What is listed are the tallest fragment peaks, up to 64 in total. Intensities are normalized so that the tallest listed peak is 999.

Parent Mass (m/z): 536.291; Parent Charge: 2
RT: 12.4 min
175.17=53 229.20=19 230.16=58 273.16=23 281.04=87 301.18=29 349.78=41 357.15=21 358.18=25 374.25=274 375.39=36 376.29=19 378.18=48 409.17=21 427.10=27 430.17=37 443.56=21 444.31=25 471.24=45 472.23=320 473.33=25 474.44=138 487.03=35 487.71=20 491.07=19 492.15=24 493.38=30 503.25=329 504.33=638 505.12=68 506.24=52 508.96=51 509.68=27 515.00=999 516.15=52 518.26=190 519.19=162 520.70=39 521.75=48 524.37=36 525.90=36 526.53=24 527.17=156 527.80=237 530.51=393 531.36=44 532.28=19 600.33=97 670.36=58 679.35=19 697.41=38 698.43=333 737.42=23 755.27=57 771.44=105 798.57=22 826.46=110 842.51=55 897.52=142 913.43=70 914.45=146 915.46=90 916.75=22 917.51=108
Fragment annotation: 175.17 y1; 229.20 y2-17; 273.16 a1; 301.18 b1; 358.18 b2; 374.25 y4; 375.39 y4 isotope; 444.31 a3; 472.23 b3; 473.33 b3 isotope; 503.25 y5; 527.17 precursor-18^2+; 600.33 y6; 670.36 a5; 697.41 y7-17; 698.43 b5; 737.42 b6-18; 771.44 y8; 826.46 b7; 897.52 b8
Peptide: (+229.16)-AGNPEGAAR
Confidence: 99%
Modifications: a TMT 6/10/11-plex tag on the N-terminus
Formula: C41[13C]4H75N14[15N]O15
Theoretical neutral mass: 1070.5672 Da
Explained intensity: 34%
Bond coverage: 7 of 8
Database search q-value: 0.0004
Source protein: FK506-binding protein-like (FKBPL, Q9UIM3)
Position in protein: 223-231
Taxon: Homo sapiens

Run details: Origin (species): Homo sapiens. Sample details: fraction: 5. The sample was digested using trypsin. Instrument: Orbitrap Fusion Lumos, CID. Fragment masses are of low resolution, good to about 0.5 m/z.